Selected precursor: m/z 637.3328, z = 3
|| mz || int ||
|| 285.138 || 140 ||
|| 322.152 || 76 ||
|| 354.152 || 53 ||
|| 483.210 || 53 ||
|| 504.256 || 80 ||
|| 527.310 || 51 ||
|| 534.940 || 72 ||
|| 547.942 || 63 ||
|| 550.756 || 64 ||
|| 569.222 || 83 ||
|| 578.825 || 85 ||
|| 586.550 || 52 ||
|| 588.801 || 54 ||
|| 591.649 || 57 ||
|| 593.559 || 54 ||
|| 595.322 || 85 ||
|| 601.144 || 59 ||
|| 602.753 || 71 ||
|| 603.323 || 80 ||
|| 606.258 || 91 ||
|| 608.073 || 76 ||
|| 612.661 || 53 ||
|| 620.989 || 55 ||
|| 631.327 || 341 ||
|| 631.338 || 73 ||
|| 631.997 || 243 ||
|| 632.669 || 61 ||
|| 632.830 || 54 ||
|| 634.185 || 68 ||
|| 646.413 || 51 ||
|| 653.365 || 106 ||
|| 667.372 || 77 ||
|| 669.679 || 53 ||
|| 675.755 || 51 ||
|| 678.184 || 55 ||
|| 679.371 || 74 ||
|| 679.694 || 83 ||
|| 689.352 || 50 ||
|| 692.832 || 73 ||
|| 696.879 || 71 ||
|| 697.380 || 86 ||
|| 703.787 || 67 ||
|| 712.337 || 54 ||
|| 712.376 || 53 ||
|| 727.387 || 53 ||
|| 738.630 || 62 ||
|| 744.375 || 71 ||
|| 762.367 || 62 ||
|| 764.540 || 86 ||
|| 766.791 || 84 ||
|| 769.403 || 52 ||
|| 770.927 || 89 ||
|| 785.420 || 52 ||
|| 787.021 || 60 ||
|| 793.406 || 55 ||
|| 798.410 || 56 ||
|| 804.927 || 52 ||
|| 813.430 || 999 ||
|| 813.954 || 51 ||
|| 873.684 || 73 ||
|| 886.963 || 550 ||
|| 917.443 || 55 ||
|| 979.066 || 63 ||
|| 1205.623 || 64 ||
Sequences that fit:
1) HFSFSVPNGQPRPRNLG: 90%
Elemental formula: C85H128N28O23
Mass error: +3.1 ppm
Intensity explained: 38%
Source protein: Cytochrome P450 2D10 (Cyp2d10, P24456)
Position in protein: 466-482
Precursor neutral mass: 1908.977 Da
Order taken from the database: S3-S5, P7-G17
Annotated peaks:
mz,ion
813.430,y15++
886.963,y16++
631.327,p-H2O+++
285.138,b2
606.258,b5
603.323,y11++
354.152,b3-H2O
804.927,y15-NH3++

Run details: The specimen is from Mus musculus. Sample details: material: liver; extract: endogenous peptide extract. Peptides analyzed as is, no protease digest. The instrument used was timsTOF HT.